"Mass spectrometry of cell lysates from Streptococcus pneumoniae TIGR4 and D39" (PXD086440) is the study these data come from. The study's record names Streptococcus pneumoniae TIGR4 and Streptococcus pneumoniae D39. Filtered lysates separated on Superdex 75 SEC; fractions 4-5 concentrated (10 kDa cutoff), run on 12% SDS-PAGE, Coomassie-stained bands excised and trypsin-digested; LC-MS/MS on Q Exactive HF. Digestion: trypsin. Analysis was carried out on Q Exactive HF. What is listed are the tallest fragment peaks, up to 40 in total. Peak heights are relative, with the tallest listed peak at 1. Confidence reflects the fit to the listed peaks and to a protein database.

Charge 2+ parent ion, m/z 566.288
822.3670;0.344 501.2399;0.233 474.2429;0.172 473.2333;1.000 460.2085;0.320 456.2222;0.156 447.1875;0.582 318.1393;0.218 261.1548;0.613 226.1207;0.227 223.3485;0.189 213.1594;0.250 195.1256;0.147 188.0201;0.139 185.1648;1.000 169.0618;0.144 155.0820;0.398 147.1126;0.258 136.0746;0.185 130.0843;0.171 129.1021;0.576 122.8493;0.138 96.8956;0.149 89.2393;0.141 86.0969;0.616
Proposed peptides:
* VLPGYEPDNK - 99%
Monoisotopic mass: 1130.5608 Da | Share of listed intensity explained: 75% | Protein match: UPF0371 protein SPD_0310 (SPD_0310, Q04MC1) | Location: 47-56 | Species: Streptococcus pneumoniae | Neutral mass: 1130.561 Da | Order not fixed by the main ion series: V1-L2, G4-E6, P7-D8
Fragment annotation:
822.3670;0.344[y7] 501.2399;0.233[unknown] 474.2429;0.172[unknown] 473.2333;1.000[y4] 460.2085;0.320[y8^2] 456.2222;0.156[unknown] 447.1875;0.582[internal PGYE] 318.1393;0.218[unknown] 261.1548;0.613[y2] 226.1207;0.227[unknown] 223.3485;0.189[unknown] 213.1594;0.250[b2] 195.1256;0.147[unknown] 188.0201;0.139[unknown] 185.1648;1.000[a2] 169.0618;0.144[unknown] 155.0820;0.398[internal PG] 147.1126;0.258[y1] 136.0746;0.185[imm(Y)] 130.0843;0.171[y1-NH3] 129.1021;0.576[y1-H2O] 122.8493;0.138[unknown] 96.8956;0.149[unknown] 89.2393;0.141[unknown] 86.0969;0.616[imm(L/I)]